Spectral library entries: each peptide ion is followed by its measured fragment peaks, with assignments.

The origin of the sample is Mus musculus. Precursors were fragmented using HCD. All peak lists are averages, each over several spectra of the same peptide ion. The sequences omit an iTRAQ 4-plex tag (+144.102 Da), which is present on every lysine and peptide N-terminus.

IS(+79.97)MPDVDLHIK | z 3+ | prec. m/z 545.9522
'110.071' '0.549' <immonium H>
'145.109' '0.181' <cleaved tag>
'166.061' '0.032'
'175.118' '0.029'
'213.087' '0.055' <internal PD>
'215.103' '0.047' <internal DV>
'223.155' '0.068' <internal LH-CO>
'230.199' '0.058' <a1>
'234.123' '0.047'
'251.150' '0.156' <internal LH>
'258.193' '0.090' <b1>
'263.117' '0.109'
'271.183' '0.868' <y3++>
'291.215' '0.504' <y1>
'312.154' '0.029' <internal PDV>
'327.215' '0.153' <b2-H3PO4>
'327.725' '0.519' <y4++>
'335.672' '0.023'
'361.097' '0.027'
'366.181' '0.023' <internal DLH>
'385.237' '0.059' <y5++>
'404.299' '1.000' <y2>
'427.182' '0.084' <internal PDVD>
'430.259' '0.069'
'434.772' '0.205' <y6++>
'458.255' '0.545' <b3-H3PO4>
'496.235' '0.024'
'507.290' '0.058'
'512.610' '0.031'
'512.958' '0.035'
'513.291' '0.857' <parent-H3PO4+++>
'519.297' '0.175'
'539.944' '0.041' <parent-H2O+++>
'540.813' '0.234' <y8++>
'541.361' '0.398' <y3>
'542.357' '0.082' <y3 isotope>
'556.230' '0.042' <b3>
'558.782' '0.021'
'567.786' '0.040' <b9-H3PO4++>
'568.287' '0.041' <b9-H3PO4++ isotope>
'606.333' '0.048' <y9++>
'610.862' '0.036'
'616.779' '0.028' <b9++>
'617.279' '0.040' <b9++ isotope>
'631.836' '0.036'
'638.362' '0.126'
'640.843' '0.069' <y10-H3PO4++>
'654.441' '0.107' <y4>
'670.334' '0.197' <b5-H3PO4>
'688.349' '0.026'
'697.386' '0.038'
'697.877' '0.047'
'702.384' '0.027'
'768.309' '0.187' <b5>
'769.328' '0.046'
'769.479' '0.095'
'867.373' '0.051' <b6>
'884.429' '0.378' <b7-H3PO4>
'902.433' '0.034'
'982.407' '0.209' <b7>
'997.515' '0.124' <b8-H3PO4>
'1080.620' '0.065' <y8>
'1095.495' '0.096' <b8>
'1096.475' '0.039'
Conf.: confident

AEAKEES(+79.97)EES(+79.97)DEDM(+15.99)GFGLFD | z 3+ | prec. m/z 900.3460
'103.055' '0.053'
'110.072' '0.016'
'120.081' '1.000' <immonium F>
'136.076' '0.029'
'138.055' '0.036'
'143.118' '0.029' <internal GL-CO>
'145.109' '0.021' <cleaved tag>
'155.082' '0.019'
'163.120' '0.034'
'171.113' '0.022' <internal GL>
'177.102' '0.027' <internal GF-CO>
'205.098' '0.028' <internal GF>
'216.146' '0.019' <b1>
'233.165' '0.035' <internal LF-CO>
'261.160' '0.025' <internal LF>
'262.119' '0.025' <internal GFG>
'281.114' '0.300' <y2>
'291.216' '0.022'
'318.181' '0.029' <internal FGL>
'345.189' '0.021' <b2>
'416.228' '0.019' <b3>
'473.760' '0.020' <b6++>
'572.790' '0.025' <b8-H3PO4++>
'600.911' '0.016'
'637.315' '0.036'
'643.918' '0.018'
'649.585' '0.016'
'649.923' '0.025'
'688.425' '0.043' <b4>
'720.333' '0.016'
'720.823' '0.020' <b10-H3PO4++>
'729.338' '0.088'
'778.322' '0.037' <b11-H3PO4++>
'793.857' '0.030'
'817.468' '0.036' <b5>
'842.365' '0.033'
'842.858' '0.052' <b12-H3PO4++>
'843.345' '0.029'
'851.372' '0.085'
'891.855' '0.028'
'915.883' '0.015'
'921.400' '0.021'
'924.893' '0.036'
'944.389' '0.024'
'946.516' '0.044' <b6>
'949.338' '0.023' <b13++>
'953.400' '0.076'
'973.877' '0.025' <b14-H3PO4++>
'980.932' '0.015'
'993.368' '0.016'
'993.891' '0.017'
'1002.380' '0.050' <b15-H3PO4++>
'1012.939' '0.037'
'1015.549' '0.020' <b7-H3PO4>
'1023.448' '0.024'
'1026.927' '0.024'
'1051.362' '0.017' <b15++>
'1055.444' '0.064'
'1061.931' '0.025'
'1062.415' '0.022'
'1104.431' '0.027' <b17-H3PO4++>
'1104.935' '0.040' <b17-H3PO4++ isotope>
'1144.574' '0.020' <b8-H3PO4>
'1273.614' '0.018' <b9-H3PO4>
Conf.: confident

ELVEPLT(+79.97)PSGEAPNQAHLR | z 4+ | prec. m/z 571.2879
'101.071' '0.075' <immonium Q>
'102.055' '0.089' <immonium E>
'110.072' '0.117' <immonium H>
'120.081' '0.056'
'145.108' '0.076' <cleaved tag>
'153.102' '0.053'
'157.097' '0.083' <internal PS-CO>
'175.119' '0.188' <y1>
'181.097' '0.046'
'183.150' '0.077'
'185.092' '0.073' <internal PS>
'187.072' '0.061' <internal GE>
'201.124' '0.063'
'212.103' '0.142' <internal PN>
'213.135' '0.061' <y3++>
'246.157' '0.058' <a1>
'258.108' '0.047' <internal GEA>
'268.129' '0.057'
'274.105' '0.095' <internal SGE>
'274.152' '0.207' <b1>
'288.203' '0.149' <y2>
'291.216' '0.064'
'294.182' '0.194'
'340.161' '0.052' <internal PNQ>
'345.139' '0.048' <internal SGEA>
'371.158' '0.057' <internal PSGE>
'387.236' '0.304' <b2>
'388.235' '0.050' <b2 isotope>
'409.717' '0.092' <y7-NH3++>
'418.230' '0.282' <y7++>
'425.262' '0.294' <y3>
'426.218' '0.056' <y12+++>
'442.193' '0.085' <internal PSGEA>
'453.750' '0.106' <y8++>
'458.310' '0.088' <a3>
'486.305' '0.413' <b3>
'489.294' '0.135'
'496.300' '0.314' <y4>
'503.291' '0.093'
'525.231' '0.060'
'546.794' '0.078'
'575.321' '0.045'
'587.357' '0.061' <a4>
'590.293' '0.055' <y11++>
'607.332' '0.099' <y5-NH3>
'615.348' '1.000' <b4>
'624.359' '0.142' <y5>
'625.840' '0.043'
'638.826' '0.097' <y12++>
'639.838' '0.206'
'664.333' '0.059'
'675.357' '0.194'
'680.341' '0.051' <y13-H3PO4++>
'712.399' '0.092' <b5>
'721.372' '0.054' <y6-NH3>
'735.370' '0.060'
'738.403' '0.158' <y6>
'749.369' '0.090'
'818.427' '0.088' <y7-NH3>
'835.455' '0.453' <y7>
'906.491' '0.109' <y8>
'908.520' '0.086' <b7-H3PO4>
'1092.556' '0.072' <y10>
'1179.578' '0.046' <y11>
Conf.: confident